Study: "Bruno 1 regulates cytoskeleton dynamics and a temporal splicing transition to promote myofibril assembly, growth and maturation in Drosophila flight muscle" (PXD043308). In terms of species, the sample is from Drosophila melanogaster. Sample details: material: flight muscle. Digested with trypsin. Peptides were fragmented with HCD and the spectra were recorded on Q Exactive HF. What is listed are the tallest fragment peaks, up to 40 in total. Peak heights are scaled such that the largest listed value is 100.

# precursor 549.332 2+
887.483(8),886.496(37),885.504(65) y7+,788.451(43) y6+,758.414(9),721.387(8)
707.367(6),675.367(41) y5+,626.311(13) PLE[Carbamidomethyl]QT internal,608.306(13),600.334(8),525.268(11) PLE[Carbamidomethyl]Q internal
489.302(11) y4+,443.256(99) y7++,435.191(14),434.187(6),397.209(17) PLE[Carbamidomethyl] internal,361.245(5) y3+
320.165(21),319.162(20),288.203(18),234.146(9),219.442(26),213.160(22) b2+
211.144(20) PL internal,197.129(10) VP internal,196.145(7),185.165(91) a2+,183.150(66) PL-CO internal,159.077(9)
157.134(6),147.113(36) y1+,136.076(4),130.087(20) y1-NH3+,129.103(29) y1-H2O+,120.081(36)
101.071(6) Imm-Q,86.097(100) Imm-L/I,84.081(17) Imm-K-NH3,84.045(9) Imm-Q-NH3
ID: LVPLE[Carbamidomethyl]QTIK
How sure: 0.90
Modified residues: carbamidomethylation on E5; Calculated mass: 1096.6492 Da; Bond coverage: 6 of 8; Order not fixed by the main ion series: L1-V2, T7-I8